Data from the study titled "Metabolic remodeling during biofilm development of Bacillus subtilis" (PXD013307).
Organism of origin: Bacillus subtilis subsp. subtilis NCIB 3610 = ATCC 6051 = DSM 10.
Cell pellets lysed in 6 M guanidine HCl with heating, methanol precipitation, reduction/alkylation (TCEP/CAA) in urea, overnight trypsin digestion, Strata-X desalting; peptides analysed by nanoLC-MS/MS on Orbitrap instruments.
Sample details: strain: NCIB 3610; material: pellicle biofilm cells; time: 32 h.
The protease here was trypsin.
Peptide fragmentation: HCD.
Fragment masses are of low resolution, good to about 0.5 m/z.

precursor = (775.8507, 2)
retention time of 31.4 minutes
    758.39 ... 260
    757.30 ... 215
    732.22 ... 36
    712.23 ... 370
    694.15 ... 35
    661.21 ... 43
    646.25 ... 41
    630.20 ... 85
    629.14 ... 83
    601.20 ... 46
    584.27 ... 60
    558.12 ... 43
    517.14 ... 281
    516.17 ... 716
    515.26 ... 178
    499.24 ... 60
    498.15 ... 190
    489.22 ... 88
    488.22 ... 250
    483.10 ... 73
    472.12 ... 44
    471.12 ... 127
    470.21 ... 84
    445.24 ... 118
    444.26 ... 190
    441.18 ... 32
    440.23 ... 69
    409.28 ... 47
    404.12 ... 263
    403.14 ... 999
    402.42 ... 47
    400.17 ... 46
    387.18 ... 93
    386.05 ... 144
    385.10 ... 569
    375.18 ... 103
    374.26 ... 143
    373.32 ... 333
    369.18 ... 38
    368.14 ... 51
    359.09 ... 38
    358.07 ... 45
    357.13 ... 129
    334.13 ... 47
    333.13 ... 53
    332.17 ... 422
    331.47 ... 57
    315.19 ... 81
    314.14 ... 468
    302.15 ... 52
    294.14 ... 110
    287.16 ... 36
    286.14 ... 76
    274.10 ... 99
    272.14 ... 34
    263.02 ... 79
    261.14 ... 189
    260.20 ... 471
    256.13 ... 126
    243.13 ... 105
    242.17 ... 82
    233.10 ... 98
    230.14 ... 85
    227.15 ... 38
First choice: M[Oxidation]DANNAWDANTLAK (probable)
Modifications: oxidation on M1; Chemical formula: C64H99N19O24S; Precursor mass error: +2.4 ppm; Residues the ladder does not order: M1-D2, A3-K14
Matched peaks:
  263.02 b2+